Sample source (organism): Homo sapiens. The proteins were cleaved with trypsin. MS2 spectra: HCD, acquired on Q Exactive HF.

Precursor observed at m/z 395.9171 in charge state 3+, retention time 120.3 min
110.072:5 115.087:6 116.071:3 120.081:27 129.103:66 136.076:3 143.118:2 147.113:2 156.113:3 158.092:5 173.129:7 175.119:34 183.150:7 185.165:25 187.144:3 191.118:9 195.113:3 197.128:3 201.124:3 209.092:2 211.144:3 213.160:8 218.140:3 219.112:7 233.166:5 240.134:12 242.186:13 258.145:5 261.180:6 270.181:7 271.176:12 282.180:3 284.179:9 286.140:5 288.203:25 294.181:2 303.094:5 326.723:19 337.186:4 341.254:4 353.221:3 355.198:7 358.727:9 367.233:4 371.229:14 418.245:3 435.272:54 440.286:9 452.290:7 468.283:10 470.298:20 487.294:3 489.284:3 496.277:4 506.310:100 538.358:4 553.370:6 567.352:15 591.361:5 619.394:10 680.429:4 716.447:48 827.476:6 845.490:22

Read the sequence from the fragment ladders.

From precursor m/z 395.9171 and charge 3+, the neutral mass comes to 1184.729 Da.

Take water plus a proton (19.018) as the start and read the y series from the C-terminus:
y1 175.119: +156.101 = R
y2 288.203: +113.084 = L/I
y3 435.272: +147.069 = F
y4 506.310: +71.038 = A
y5 619.394: +113.084 = L/I
y6 716.447: +97.053 = P
y7 845.490: +129.043 = E
End of the y ladder to MH+: 340.25 = a gap that this step does not resolve

From the N-terminus, the b series, with one proton (1.007) as its origin:
b2 213.160: +212.153 = possibly L/I + V
b3 341.254: +128.094 = K
b4 470.298: +129.044 = E
b5 567.352: +97.054 = P
b6 680.429: +113.077 = L/I

These steps get as far as [212.153]KEPLAFLR, leaving the gaps open. L is written for L/I.

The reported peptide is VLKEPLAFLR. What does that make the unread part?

The gap of 212.153 is VL, calculated 212.152.
Whole peptide: calculated 1184.728 Da, measured 1184.729.

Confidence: near certain, 99%
Fragment matches: {"120.08": "imm(F)", "158.09": "y1-NH3", "175.12": "y1", "183.15": "internal PL-CO", "185.17": "a2", "191.12": "internal AF-CO", "211.14": "internal PL", "213.16": "b2", "218.14": "y3²⁺", "219.11": "internal AF", "240.13": "internal KE-H2O", "242.19": "internal LK", "258.15": "internal KE", "271.18": "y2-NH3", "282.18": "internal PLA", "284.18": "b5²⁺", "288.20": "y2", "337.19": "internal KEP-H2O", "341.25": "b3", "353.22": "internal LKE-H2O", "355.20": "internal KEP", "358.73": "y6²⁺", "367.23": "b7-H2O²⁺", "371.23": "internal LKE", "418.25": "y3-NH3", "435.27": "y3", "452.29": "b4-H2O", "468.28": "internal LKEP", "470.30": "b4", "487.29": "y8²⁺", "489.28": "y4-NH3", "506.31": "y4", "567.35": "b5", "619.39": "y5", "680.43": "b6", "716.45": "y6", "827.48": "y7-H2O", "845.49": "y7"}